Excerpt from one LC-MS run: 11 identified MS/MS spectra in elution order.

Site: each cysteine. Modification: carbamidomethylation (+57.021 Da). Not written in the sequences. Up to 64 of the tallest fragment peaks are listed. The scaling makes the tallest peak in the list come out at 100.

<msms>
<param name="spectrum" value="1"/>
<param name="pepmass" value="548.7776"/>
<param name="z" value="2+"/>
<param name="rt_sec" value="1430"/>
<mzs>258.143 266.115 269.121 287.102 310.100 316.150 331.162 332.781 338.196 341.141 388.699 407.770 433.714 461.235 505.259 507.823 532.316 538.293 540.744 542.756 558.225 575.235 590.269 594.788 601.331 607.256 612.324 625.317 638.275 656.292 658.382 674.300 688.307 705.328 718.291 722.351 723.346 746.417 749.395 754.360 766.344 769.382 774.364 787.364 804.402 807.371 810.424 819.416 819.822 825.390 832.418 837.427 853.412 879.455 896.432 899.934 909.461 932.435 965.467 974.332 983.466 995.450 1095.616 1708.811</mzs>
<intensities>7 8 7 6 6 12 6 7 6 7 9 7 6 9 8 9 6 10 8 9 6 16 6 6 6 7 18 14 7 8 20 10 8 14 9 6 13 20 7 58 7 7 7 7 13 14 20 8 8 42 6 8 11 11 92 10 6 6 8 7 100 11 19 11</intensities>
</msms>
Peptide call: LSAAESEVYK
Probability correct: 99%
PTMs: none
Residues the ladder does not order: S6-E7, V8-K10
Annotated peaks: 625.317 = y_5, 754.360 = y_6, 825.390 = y_7, 896.432 = y_8, 983.466 = y_9, 688.307 = b_7, 932.435 = b_9-H2O, 316.150 = internal-SEV

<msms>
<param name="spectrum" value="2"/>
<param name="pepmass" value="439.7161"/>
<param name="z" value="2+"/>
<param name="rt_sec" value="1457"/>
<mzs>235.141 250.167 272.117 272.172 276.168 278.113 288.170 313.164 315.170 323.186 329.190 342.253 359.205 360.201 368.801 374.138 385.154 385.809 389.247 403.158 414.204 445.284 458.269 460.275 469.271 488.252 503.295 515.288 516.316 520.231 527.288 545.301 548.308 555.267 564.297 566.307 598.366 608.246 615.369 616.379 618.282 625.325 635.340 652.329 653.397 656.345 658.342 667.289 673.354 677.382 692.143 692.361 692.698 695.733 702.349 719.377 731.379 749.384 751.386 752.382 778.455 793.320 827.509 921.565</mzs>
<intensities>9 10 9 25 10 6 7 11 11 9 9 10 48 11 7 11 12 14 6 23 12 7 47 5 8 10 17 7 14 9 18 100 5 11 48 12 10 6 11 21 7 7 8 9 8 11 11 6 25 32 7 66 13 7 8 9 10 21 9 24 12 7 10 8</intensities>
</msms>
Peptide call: EGFSVSPR
Probability correct: 99%
PTMs: none
Residues the ladder does not order: P7-R8
Annotated peaks: 272.172 = y_2, 359.205 = y_3, 458.269 = y_4, 545.301 = y_5, 692.361 = y_6, 749.384 = y_7, 520.231 = b_5, 527.288 = y_5-H2O, 731.379 = y_7-H2O, 403.158 = b_4-H2O

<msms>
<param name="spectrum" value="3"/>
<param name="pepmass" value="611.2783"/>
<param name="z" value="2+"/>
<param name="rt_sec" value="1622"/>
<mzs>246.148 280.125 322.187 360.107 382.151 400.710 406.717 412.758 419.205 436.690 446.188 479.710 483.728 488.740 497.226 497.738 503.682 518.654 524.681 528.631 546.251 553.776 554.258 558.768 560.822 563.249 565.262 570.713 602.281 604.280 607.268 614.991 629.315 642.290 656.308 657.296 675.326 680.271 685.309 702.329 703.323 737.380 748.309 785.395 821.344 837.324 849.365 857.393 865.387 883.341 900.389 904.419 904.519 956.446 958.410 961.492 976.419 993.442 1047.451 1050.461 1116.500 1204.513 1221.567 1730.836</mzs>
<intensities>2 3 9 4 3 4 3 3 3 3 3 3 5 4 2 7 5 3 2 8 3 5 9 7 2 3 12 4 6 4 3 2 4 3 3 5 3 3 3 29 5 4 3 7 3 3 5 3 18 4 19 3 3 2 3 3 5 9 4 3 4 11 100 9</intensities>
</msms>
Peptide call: DLQYHQDFR
Probability correct: 99%
PTMs: none
Residues the ladder does not order: Q6-D7
Annotated peaks: 322.187 = y_2, 565.262 = y_4, 702.329 = y_5, 865.387 = y_6, 993.442 = y_7, 497.226 = y_7^2, 553.776 = y_8^2, 657.296 = b_5, 900.389 = b_7, 1047.451 = b_8, 419.205 = y_3-H2O, 685.309 = y_5-NH3, 976.419 = y_7-NH3, 883.341 = b_7-NH3, 602.281 = precursor-H2O^2, 1221.567 = precursor

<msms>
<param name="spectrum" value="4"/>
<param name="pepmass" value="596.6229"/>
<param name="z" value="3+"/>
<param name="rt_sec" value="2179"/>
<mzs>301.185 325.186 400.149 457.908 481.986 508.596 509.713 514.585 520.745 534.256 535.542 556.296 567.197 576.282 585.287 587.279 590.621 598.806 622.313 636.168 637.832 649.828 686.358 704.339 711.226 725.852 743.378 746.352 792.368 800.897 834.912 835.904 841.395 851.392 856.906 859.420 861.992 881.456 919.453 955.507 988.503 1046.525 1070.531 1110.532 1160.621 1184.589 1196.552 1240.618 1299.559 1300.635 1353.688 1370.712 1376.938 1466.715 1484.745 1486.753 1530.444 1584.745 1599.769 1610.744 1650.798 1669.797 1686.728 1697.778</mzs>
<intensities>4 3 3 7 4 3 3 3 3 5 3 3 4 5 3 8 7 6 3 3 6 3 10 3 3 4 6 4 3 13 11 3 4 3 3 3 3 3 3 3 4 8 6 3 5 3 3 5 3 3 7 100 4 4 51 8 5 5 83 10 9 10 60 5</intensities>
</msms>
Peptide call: TSDNPNIGRFVGNDGPK
Probability correct: 90%
PTMs: none
Residues the ladder does not order: T1-S2, P5-I7, G8-F10, G12-D14, G15-K17
Annotated peaks: 301.185 = y_3, 587.279 = y_6, 686.358 = y_7, 1046.525 = y_10, 1370.712 = y_13, 1484.745 = y_14, 1599.769 = y_15, 1353.688 = y_13-NH3, 1466.715 = y_14-H2O, 1669.797 = y_16-NH3, 834.912 = y_16-H2O^2, 400.149 = b_4-H2O, 1184.589 = b_11-NH3, 1240.618 = b_12-H2O, 590.621 = precursor-H2O^3, 325.186 = internal-PNI

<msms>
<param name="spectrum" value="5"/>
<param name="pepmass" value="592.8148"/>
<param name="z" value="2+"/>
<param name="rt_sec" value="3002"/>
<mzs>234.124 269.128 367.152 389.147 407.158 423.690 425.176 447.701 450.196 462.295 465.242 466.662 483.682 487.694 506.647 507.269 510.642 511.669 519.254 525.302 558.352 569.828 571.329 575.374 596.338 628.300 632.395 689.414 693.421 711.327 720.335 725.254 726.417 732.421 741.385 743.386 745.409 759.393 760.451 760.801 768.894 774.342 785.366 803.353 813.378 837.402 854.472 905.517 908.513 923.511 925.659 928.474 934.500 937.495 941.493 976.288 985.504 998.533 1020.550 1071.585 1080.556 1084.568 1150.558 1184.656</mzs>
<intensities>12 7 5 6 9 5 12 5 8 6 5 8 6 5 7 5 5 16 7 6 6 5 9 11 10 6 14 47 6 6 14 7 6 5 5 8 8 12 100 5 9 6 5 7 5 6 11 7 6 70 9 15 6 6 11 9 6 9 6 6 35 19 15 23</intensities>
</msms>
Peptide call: NFYAGGLTTIK
Probability correct: 99%
PTMs: none
Residues the ladder does not order: N1-F2, T8-K11
Annotated peaks: 462.295 = y_4, 575.374 = y_5, 632.395 = y_6, 689.414 = y_7, 760.451 = y_8, 923.511 = y_9, 425.176 = b_3, 558.352 = y_5-NH3, 905.517 = y_9-H2O, 234.124 = a_2

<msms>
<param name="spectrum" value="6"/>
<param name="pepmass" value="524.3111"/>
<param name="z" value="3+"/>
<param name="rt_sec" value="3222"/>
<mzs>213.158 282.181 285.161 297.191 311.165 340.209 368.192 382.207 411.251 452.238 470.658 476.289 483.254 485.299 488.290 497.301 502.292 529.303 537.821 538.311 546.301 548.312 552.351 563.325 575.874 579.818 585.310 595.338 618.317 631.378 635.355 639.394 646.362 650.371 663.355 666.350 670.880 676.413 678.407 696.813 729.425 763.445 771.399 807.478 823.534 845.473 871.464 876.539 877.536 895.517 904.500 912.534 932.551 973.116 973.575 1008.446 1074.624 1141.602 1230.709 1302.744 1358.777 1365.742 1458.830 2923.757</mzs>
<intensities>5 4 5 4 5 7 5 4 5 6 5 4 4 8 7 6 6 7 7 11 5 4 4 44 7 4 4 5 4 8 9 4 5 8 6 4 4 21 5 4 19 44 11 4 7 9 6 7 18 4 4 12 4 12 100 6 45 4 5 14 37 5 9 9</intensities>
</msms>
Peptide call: IVGAGVTPLSIPYRK
Probability correct: 99%
PTMs: none
Residues the ladder does not order: G3-A4, G5-V6, P12-K15
Annotated peaks: 563.325 = y_4, 676.413 = y_5, 763.445 = y_6, 876.539 = y_7, 973.575 = y_8, 1074.624 = y_9, 537.821 = y_9^2, 1230.709 = y_11, 1358.777 = y_13, 729.425 = y_14^2, 213.158 = b_2, 497.301 = b_6, 895.517 = b_10, 546.301 = y_4-NH3, 529.303 = y_9-NH3^2, 670.880 = y_13-H2O^2

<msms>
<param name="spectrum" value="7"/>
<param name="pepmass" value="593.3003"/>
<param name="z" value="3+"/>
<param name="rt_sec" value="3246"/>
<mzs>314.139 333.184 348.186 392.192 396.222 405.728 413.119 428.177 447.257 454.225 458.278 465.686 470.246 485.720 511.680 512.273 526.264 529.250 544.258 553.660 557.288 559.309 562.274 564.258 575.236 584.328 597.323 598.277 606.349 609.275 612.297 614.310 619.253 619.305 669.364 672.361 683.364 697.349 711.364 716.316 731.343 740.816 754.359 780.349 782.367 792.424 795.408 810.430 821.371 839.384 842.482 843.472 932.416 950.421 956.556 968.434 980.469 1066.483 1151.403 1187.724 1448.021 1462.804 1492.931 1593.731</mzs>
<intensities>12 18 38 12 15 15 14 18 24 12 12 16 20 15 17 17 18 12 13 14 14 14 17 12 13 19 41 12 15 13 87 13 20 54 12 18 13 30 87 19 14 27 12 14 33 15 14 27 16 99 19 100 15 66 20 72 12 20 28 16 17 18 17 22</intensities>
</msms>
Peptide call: IANPTDVVEGYGDVSNK
Probability correct: 90%
PTMs: none
Residues the ladder does not order: I1-A2, N3-P4, T5-D6, S15-K17
Annotated peaks: 348.186 = y_3, 447.257 = y_4, 562.274 = y_5, 619.305 = y_6, 782.367 = y_7, 839.384 = y_8, 968.434 = y_9, 1593.731 = y_15, 396.222 = b_4, 612.297 = b_6, 711.364 = b_7, 810.430 = b_8, 821.371 = y_8-H2O, 950.421 = y_9-H2O, 731.343 = y_14-H2O^2, 792.424 = b_8-H2O, 683.364 = a_7, 428.177 = internal-NPTD, 512.273 = internal-PTDVV

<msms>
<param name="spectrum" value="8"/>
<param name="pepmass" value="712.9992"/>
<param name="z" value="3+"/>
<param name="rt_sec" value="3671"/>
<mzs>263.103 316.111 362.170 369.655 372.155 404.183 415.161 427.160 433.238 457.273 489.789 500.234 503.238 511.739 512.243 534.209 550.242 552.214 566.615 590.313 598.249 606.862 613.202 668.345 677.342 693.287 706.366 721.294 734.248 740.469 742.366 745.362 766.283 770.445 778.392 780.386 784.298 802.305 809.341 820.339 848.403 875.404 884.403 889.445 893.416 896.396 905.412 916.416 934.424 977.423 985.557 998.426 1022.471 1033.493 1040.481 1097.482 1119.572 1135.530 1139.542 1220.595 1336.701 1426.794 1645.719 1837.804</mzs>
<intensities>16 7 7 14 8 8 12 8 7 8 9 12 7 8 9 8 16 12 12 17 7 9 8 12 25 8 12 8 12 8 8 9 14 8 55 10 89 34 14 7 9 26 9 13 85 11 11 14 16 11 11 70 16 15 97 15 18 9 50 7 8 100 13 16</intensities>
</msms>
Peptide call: M(+15.99)LGM(+15.99)SYSPVVFDTSDQTVK
Probability correct: 90%
PTMs: oxidation on M1 and oxidation on M4
Residues the ladder does not order: M1-S5, Y6-S7, P8-V9, D15-K19
Annotated peaks: 590.313 = y_5, 677.342 = y_6, 778.392 = y_7, 893.416 = y_8, 1040.481 = y_9, 1139.542 = y_10, 668.345 = y_12^2, 552.214 = b_5, 802.305 = b_7, 998.426 = b_9, 1097.482 = b_10, 457.273 = y_4-H2O, 875.404 = y_8-H2O, 1022.471 = y_9-H2O, 511.739 = y_9-H2O^2, 512.243 = y_9-NH3^2, 1220.595 = y_11-H2O, 534.209 = b_5-H2O, 784.298 = b_7-H2O, 934.424 = b_9-CH4SO, 1033.493 = b_10-CH4SO, 263.103 = internal-FD, 362.170 = internal-VFD

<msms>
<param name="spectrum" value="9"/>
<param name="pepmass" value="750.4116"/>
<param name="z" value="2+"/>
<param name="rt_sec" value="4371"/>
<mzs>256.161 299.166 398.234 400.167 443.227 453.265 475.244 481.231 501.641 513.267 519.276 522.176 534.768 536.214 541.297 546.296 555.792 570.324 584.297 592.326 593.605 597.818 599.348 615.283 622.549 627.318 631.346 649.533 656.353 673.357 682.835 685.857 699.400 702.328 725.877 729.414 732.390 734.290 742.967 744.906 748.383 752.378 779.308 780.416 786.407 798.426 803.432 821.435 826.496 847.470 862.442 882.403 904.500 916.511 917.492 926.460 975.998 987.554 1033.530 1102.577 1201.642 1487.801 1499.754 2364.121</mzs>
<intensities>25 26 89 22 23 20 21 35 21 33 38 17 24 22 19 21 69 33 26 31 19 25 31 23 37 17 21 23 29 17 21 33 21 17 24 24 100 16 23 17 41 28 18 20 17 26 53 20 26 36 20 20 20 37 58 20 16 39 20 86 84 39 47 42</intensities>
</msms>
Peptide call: AAGVVDALATIATGNR
Probability correct: 90%
PTMs: none
Residues the ladder does not order: A1-V4, I11-R16
Annotated peaks: 631.346 = y_6, 732.390 = y_7, 803.432 = y_8, 916.511 = y_9, 987.554 = y_10, 1102.577 = y_11, 1201.642 = y_12, 299.166 = b_4, 398.234 = b_5, 513.267 = b_6, 584.297 = b_7, 786.407 = y_8-NH3, 592.326 = y_12-H2O^2, 256.161 = internal-GVV

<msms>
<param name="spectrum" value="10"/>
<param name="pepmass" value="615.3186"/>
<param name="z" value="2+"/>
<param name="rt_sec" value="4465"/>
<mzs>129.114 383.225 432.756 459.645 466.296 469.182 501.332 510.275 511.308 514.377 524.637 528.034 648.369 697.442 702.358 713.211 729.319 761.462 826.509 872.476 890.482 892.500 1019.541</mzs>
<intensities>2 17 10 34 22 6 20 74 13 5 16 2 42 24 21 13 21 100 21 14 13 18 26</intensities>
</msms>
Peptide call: (-17.03)-QVEELM(+15.99)LQLK
Probability correct: 90%
PTMs: cyclisation to pyroglutamate on the N-terminus and oxidation on M6
Residues the ladder does not order: Q1-V2, L7-K10
Annotated peaks: 501.332 = y_4, 648.369 = y_5, 761.462 = y_6, 1019.541 = y_8, 510.275 = y_8^2, 729.319 = b_6, 872.476 = y_7-H2O

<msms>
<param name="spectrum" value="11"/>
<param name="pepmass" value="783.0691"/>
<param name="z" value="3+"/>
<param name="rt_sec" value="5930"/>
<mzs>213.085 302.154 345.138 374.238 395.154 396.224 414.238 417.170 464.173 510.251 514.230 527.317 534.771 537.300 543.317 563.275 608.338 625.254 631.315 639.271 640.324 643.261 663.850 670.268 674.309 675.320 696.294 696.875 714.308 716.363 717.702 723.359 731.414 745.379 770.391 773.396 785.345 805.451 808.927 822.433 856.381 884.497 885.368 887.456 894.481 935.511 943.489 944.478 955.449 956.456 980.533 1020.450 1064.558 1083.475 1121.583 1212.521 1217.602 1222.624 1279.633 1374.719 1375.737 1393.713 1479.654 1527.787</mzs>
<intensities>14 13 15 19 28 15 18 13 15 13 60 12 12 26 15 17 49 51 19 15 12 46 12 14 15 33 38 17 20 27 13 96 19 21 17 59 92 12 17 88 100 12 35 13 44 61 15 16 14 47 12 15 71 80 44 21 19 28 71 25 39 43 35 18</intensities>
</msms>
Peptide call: (-17.03)-QAPDFTAAAVLGTGEIVDAYNLK
Probability correct: 99%
PTMs: cyclisation to pyroglutamate on the N-terminus
Residues the ladder does not order: Q1-D4, F5-T6, N21-K23
Annotated peaks: 374.238 = y_3, 537.300 = y_4, 608.338 = y_5, 723.359 = y_6, 822.433 = y_7, 935.511 = y_8, 1064.558 = y_9, 1121.583 = y_10, 1222.624 = y_11, 1279.633 = y_12, 640.324 = y_12^2, 696.875 = y_13^2, 395.154 = b_4, 643.261 = b_6, 714.308 = b_7, 785.345 = b_8, 856.381 = b_9, 955.449 = b_10, 631.315 = y_12-H2O^2, 1374.719 = y_13-H2O, 808.927 = y_16-NH3^2, 894.481 = y_18-H2O^2, 625.254 = b_6-H2O, 696.294 = b_7-H2O, 213.085 = internal-PD, 345.138 = internal-GTGE, 464.173 = internal-DAYN

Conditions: Proteins were cut into peptides with trypsin. What were the spectra measured on? timsTOF Pro.